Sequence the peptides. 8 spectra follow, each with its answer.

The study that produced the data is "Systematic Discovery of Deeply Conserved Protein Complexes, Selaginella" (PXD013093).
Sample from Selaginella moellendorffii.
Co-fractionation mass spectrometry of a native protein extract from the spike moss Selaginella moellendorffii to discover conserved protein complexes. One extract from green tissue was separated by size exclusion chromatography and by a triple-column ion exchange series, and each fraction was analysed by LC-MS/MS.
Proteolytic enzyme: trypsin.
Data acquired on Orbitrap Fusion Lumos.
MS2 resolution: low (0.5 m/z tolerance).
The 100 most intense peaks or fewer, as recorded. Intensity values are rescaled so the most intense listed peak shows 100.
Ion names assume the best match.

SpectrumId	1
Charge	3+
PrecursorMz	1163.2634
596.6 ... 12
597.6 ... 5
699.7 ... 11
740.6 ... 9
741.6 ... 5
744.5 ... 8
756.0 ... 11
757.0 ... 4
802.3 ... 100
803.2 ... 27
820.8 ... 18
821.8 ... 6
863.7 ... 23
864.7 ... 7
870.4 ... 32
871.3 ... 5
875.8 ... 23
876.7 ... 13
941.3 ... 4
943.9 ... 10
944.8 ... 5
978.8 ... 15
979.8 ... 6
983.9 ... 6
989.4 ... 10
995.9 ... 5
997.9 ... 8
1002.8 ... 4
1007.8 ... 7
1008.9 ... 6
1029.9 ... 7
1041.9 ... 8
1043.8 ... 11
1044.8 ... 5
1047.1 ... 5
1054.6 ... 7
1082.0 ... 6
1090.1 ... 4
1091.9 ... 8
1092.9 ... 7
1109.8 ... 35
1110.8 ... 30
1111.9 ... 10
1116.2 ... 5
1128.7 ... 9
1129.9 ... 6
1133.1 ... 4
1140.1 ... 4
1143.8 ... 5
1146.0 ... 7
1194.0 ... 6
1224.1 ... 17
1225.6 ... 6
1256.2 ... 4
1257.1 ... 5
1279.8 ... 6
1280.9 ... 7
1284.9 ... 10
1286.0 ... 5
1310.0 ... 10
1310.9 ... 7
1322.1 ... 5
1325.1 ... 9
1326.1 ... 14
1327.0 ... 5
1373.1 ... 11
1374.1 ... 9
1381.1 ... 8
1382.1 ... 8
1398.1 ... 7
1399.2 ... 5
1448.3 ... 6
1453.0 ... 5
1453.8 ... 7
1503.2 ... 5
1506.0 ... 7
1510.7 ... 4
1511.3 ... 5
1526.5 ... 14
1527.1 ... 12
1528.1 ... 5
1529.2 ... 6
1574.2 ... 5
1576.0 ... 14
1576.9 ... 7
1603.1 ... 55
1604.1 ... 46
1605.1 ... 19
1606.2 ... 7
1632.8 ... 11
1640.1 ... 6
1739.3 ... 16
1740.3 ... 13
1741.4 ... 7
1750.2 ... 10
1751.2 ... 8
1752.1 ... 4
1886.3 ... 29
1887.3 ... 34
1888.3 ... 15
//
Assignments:
mz,ion
596.6,y5
597.6,y5 isotope
699.7,b13 2+
744.5,b7
802.3,y15 2+
820.8,b15 2+
863.7,y8
864.7,y8 isotope
870.4,b16 2+
875.8,y16 2+
943.9,b17 2+
978.8,y9
979.8,y9 isotope
1043.8,b10
1044.8,b10 isotope
1091.9,y10
1092.9,y10 isotope
1279.8,y12
1284.9,b12
1286.0,b12 isotope
1373.1,y25 2+
1398.1,b13
1399.2,b13 isotope
1506.0,y14
1603.1,y15
1604.1,y15 isotope
1640.1,b15
1739.3,b16
1740.3,b16 isotope
1750.2,y16
1751.2,y16 isotope
1886.3,b17
1887.3,b17 isotope
Proposed peptide: QMISGLNPMAIQLLEVFPPESTLDPAVYGTQK (90%)
Formula: C157H251N37O48S2; Error: -2.7 ppm; Matched intensity: 50%; Bond coverage: 13 of 31; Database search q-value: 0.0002; Order not shown by the fragments: Q1-N7, P8-A10, I11-Q12, L14-E15, P19-E20, S21-T22, P25-V27, Y28-K32

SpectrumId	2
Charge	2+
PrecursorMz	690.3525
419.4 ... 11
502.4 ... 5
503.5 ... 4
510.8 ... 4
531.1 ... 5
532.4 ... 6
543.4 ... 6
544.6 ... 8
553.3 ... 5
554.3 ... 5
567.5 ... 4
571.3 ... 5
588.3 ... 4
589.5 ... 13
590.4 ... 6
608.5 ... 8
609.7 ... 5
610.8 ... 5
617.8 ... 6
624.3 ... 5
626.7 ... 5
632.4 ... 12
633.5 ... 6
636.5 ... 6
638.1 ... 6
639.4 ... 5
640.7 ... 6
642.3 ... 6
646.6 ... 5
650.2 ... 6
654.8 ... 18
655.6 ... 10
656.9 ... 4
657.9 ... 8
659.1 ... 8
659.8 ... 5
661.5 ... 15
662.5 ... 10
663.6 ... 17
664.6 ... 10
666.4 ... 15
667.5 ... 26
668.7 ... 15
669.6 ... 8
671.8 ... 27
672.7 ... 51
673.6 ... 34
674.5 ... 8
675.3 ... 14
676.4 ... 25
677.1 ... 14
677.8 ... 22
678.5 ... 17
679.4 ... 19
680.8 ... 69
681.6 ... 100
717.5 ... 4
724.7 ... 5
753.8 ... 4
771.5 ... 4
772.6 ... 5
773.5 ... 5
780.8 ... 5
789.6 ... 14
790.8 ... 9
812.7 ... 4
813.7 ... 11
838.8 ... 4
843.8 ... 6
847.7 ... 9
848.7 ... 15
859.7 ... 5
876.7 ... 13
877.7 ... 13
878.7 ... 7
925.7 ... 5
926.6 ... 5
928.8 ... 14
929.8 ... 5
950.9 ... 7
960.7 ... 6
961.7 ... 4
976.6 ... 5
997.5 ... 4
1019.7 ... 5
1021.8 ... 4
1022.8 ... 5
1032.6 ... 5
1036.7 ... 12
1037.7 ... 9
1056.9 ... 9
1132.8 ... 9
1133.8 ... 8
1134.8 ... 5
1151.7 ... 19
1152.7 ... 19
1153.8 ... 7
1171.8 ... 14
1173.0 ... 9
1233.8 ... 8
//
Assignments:
mz,ion
567.5,b5
666.4,y6
681.6,precursor-H2O 2+
813.7,y7
859.7,b7-H2O
877.7,b7
878.7,b7 isotope
928.8,y8
929.8,y8 isotope
1019.7,b9
1056.9,y9
1132.8,b10
1133.8,b10 isotope
1171.8,y10
1173.0,y10 isotope
1233.8,b11
Proposed peptide: AHDKDFYAALTK (99%)
Formula: C63H94N16O19; Error: +1.7 ppm; Matched intensity: 22%; Bond coverage: 9 of 11; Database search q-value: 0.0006; Order not shown by the fragments: A1-H2

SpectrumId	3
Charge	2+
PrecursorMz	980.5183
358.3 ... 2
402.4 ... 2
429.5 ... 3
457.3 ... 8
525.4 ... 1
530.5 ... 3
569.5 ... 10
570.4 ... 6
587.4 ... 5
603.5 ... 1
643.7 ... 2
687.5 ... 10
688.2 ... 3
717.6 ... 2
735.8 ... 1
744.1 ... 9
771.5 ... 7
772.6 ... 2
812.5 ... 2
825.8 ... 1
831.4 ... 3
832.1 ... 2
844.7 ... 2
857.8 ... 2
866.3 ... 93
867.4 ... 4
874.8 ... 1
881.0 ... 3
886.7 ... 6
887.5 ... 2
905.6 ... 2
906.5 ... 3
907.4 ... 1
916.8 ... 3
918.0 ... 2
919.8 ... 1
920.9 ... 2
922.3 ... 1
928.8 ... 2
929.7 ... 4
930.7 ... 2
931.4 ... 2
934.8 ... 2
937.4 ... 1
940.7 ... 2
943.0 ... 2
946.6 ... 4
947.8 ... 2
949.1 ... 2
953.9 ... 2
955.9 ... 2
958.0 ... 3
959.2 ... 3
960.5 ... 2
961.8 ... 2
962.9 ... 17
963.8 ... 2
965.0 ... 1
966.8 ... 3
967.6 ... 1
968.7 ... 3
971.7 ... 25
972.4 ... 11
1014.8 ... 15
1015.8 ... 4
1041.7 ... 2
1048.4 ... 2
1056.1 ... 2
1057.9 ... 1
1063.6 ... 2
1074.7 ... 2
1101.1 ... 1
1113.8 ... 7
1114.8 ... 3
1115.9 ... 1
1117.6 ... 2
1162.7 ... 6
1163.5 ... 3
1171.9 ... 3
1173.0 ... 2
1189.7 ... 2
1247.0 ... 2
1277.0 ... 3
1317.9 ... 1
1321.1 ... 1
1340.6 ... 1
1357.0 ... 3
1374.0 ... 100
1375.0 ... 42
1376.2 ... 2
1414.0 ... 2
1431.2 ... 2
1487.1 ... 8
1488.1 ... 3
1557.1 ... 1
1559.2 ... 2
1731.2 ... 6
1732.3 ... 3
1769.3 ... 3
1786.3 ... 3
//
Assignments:
mz,ion
457.3,b4-NH3
530.5,y4
569.5,b5-H2O
587.4,b5
643.7,y5
687.5,y11 2+
744.1,y12 2+
771.5,y6
772.6,y6 isotope
866.3,y14 2+
886.7,y7
887.5,y7 isotope
916.8,y15 2+
929.7,b8-NH3
930.7,b8-NH3 isotope
946.6,b8
971.7,precursor-H2O 2+
1014.8,y8
1015.8,y8 isotope
1113.8,y9
1114.8,y9 isotope
1171.9,b10-H2O
1173.0,b10-H2O isotope
1277.0,y10
1357.0,y11-NH3
1374.0,y11
1375.0,y11 isotope
1487.1,y12
1488.1,y12 isotope
1731.2,y14
1732.3,y14 isotope
1786.3,b15
Proposed peptide: QTPFLPYVQDQLQQVR (99%)
Formula: C89H138N24O26; Error: +0.3 ppm; Matched intensity: 71%; Bond coverage: 12 of 15; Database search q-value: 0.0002; Order not shown by the fragments: P3-F4, Q13-V15

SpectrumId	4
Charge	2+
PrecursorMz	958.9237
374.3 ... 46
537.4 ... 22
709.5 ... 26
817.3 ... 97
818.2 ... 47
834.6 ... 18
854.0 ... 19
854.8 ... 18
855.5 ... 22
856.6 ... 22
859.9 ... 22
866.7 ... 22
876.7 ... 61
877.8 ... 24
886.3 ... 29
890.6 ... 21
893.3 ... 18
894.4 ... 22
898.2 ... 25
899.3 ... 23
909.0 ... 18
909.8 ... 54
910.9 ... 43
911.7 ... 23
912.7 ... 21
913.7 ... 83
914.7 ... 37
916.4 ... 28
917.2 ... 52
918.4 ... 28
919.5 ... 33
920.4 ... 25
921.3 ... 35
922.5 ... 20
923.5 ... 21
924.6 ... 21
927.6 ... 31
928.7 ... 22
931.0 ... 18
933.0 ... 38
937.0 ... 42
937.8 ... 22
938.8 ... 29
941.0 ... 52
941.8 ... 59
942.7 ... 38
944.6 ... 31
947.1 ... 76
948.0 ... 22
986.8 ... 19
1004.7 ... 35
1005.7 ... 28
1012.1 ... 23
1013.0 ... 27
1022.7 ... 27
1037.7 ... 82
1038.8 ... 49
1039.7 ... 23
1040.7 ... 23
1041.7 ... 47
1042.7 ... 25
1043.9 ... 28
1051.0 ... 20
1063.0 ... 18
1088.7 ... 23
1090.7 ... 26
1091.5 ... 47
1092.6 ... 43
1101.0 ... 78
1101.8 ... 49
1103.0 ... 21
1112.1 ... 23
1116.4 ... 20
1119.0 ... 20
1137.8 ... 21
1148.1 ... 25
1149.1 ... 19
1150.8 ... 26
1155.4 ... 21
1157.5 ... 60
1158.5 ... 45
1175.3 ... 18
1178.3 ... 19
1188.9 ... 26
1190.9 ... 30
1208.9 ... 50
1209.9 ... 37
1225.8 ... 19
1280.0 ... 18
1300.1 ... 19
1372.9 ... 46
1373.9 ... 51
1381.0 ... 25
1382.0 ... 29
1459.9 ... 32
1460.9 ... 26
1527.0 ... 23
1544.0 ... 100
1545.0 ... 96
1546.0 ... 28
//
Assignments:
mz,ion
374.3,y3
537.4,y4
709.5,y6
856.6,y7
876.7,b8
877.8,b8 isotope
913.7,y8
914.7,y8 isotope
986.8,b9-H2O
1004.7,b9
1005.7,b9 isotope
1041.7,y9
1042.7,y9 isotope
1188.9,y10
1208.9,b11
1209.9,b11 isotope
1372.9,y12
1381.0,b13
1459.9,y13
1460.9,y13 isotope
1527.0,b14-NH3
1544.0,b14
1545.0,b14 isotope
Proposed peptide: LGWTSPSFQGFGDYPEE (99%)
Formula: C89H117N19O29; Error: +3.3 ppm; Matched intensity: 28%; Bond coverage: 9 of 16; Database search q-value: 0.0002; Order not shown by the fragments: L1-T4, P6-S7, G12-D13, P15-E17

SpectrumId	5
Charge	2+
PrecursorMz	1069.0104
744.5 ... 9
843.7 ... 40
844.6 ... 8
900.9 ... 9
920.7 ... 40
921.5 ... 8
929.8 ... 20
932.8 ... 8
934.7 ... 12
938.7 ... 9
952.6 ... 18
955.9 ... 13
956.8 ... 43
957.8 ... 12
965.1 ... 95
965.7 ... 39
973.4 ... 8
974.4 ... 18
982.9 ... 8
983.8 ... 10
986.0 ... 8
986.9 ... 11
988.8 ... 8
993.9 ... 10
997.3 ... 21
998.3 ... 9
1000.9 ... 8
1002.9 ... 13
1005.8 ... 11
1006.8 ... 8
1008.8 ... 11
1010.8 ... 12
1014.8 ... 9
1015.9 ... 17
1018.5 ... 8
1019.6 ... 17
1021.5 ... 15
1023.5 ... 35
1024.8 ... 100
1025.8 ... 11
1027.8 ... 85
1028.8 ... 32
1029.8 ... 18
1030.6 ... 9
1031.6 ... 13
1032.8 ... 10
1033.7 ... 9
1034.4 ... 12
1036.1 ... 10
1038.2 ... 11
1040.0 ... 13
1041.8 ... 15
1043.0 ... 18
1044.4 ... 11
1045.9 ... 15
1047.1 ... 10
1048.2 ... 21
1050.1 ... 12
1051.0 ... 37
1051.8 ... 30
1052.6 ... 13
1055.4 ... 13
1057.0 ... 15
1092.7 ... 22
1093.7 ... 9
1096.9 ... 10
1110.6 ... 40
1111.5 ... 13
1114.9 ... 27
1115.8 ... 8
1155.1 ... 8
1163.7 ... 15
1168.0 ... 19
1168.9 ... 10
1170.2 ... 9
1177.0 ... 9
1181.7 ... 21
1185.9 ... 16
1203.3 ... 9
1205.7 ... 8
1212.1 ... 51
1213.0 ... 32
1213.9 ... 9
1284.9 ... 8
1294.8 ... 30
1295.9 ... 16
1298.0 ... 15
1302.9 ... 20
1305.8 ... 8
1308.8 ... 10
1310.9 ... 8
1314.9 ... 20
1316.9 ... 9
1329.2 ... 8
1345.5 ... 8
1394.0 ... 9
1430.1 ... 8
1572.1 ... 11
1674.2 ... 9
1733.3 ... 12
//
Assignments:
mz,ion
744.5,b7
843.7,b8
844.6,b8 isotope
938.7,b9-H2O
952.6,y9
956.8,b9
957.8,b9 isotope
1023.5,y10
1027.8,b10
1028.8,b10 isotope
1092.7,y11-H2O
1093.7,y11-H2O isotope
1110.6,y11
1111.5,y11 isotope
1114.9,b11
1115.8,b11 isotope
1181.7,y12
1185.9,b12
1294.8,y13
1295.9,y13 isotope
1314.9,b13
Proposed peptide: AGYLPELVLASAEDDETTATA (99%)
Formula: C92H145N21O37; Error: -2.2 ppm; Matched intensity: 29%; Bond coverage: 7 of 20; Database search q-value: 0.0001; Order not shown by the fragments: A1-L7, D14-A21

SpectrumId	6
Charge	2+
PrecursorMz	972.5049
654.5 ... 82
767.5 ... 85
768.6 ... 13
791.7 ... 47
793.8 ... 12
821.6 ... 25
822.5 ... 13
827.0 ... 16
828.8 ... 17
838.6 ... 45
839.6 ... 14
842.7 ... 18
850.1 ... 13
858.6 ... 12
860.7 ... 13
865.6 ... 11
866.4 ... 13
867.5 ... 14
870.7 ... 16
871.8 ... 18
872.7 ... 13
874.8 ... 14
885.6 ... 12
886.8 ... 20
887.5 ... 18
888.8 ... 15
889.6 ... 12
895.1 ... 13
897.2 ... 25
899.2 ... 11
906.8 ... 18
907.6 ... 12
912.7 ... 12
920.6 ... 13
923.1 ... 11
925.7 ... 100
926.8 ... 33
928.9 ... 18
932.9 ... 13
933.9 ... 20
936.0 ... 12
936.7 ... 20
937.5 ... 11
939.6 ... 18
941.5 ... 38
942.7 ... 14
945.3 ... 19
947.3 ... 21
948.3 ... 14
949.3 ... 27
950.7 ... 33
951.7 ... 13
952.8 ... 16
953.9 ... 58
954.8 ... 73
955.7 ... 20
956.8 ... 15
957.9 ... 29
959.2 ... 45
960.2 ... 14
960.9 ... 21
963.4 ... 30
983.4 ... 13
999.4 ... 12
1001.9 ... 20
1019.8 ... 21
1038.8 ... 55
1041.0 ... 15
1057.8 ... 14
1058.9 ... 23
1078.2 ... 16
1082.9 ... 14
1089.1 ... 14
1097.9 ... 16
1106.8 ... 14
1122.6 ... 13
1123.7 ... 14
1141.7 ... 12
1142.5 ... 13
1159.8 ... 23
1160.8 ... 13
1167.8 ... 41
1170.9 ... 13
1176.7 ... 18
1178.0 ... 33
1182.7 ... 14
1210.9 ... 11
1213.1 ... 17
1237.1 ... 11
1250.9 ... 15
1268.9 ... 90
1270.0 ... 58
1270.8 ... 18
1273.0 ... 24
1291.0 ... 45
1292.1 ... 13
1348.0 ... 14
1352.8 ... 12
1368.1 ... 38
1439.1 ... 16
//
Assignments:
mz,ion
654.5,y6
767.5,y7
768.6,y7 isotope
838.6,y8
839.6,y8 isotope
888.8,b9-H2O
906.8,b9
907.6,b9 isotope
925.7,y9
926.8,y9 isotope
963.4,precursor-H2O 2+
1019.8,b10
1038.8,y10
1106.8,b11
1159.8,b12-H2O
1160.8,b12-H2O isotope
1167.8,y11
1178.0,b12
1268.9,y12
1270.0,y12 isotope
1291.0,b13
1292.1,b13 isotope
1348.0,b14
1368.1,y13
1439.1,y14
Proposed peptide: IFSSAAVTELSALGTDAYK (99%)
Formula: C87H138N20O30; Error: +3.3 ppm; Matched intensity: 40%; Bond coverage: 10 of 18; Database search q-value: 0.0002; Order not shown by the fragments: I1-A5, T15-K19

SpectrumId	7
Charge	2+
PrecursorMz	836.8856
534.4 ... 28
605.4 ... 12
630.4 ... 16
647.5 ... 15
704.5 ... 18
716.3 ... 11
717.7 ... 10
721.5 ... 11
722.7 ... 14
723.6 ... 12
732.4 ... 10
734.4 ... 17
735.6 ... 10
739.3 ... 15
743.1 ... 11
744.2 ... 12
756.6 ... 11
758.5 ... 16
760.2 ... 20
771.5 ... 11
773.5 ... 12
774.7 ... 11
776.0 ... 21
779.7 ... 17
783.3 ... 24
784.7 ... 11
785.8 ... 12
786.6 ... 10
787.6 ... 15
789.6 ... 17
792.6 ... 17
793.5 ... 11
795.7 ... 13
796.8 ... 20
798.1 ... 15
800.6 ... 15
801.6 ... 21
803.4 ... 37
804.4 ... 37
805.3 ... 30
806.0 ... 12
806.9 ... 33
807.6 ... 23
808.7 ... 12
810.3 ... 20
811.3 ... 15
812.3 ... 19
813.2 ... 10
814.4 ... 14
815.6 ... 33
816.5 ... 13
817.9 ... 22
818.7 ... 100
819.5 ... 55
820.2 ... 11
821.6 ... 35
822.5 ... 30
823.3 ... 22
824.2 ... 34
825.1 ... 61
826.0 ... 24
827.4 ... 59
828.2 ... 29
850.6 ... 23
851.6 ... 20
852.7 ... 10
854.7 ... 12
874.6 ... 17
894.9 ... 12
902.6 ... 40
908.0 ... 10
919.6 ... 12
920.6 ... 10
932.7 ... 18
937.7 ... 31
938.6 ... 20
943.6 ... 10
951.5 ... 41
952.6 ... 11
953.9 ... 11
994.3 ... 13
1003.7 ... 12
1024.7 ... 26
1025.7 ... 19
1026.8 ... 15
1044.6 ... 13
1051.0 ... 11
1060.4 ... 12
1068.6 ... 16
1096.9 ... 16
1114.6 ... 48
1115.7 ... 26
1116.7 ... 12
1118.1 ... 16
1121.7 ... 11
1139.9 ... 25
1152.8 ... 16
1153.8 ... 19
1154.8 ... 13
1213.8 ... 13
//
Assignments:
mz,ion
534.4,y4
605.4,y5
704.5,b7-H2O
779.7,b8
807.6,y7
808.7,y7 isotope
951.5,y9
952.6,y9 isotope
1068.6,b11
1114.6,y10
1115.7,y10 isotope
1213.8,y11
Proposed peptide: VVGGFVYGSSDAPDM[Oxidation]R (90%)
Formula: C72H109N19O25S; Error: +0.2 ppm; Matched intensity: 13%; Bond coverage: 7 of 15; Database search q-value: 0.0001; Order not shown by the fragments: V1-F5, S10-D11, P13-R16

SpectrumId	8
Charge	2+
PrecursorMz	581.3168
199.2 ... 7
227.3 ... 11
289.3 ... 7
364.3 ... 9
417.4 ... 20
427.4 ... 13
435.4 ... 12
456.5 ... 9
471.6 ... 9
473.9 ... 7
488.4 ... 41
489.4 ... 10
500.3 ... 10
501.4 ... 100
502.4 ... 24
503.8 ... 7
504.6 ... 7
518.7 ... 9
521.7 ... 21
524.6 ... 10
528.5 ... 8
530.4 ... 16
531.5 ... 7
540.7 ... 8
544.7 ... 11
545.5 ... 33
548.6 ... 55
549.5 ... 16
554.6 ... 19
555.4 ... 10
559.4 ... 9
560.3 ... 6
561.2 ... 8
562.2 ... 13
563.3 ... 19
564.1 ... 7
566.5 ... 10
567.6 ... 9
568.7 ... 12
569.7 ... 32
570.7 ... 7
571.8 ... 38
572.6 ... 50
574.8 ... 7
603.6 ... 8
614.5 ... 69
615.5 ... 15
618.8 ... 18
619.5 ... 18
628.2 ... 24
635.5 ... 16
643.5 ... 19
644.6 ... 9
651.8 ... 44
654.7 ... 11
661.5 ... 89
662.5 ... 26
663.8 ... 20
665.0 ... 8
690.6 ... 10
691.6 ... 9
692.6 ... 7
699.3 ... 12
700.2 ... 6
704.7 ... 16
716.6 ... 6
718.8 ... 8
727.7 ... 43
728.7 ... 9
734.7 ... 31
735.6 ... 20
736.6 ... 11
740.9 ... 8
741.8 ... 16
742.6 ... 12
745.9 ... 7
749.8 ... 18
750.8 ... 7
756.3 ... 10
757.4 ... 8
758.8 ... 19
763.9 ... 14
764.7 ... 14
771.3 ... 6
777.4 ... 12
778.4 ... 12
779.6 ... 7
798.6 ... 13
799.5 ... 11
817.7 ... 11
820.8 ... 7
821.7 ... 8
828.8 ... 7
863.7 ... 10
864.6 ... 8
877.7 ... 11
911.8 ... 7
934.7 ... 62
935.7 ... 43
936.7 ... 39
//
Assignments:
mz,ion
289.3,y2
364.3,b3
417.4,b4-H2O
435.4,b4
501.4,y4
502.4,y4 isotope
548.6,b5
549.5,b5 isotope
572.6,precursor-H2O 2+
614.5,y5
615.5,y5 isotope
643.5,b6-H2O
644.6,b6-H2O isotope
661.5,b6
662.5,b6 isotope
727.7,y6
728.7,y6 isotope
758.8,b7
798.6,y7
911.8,y8
Proposed peptide: SYLALIPDNR (99%)
Formula: C52H84N14O16; Error: +0.1 ppm; Matched intensity: 35%; Bond coverage: 7 of 9; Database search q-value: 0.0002; Order not shown by the fragments: S1-Y2, N9-R10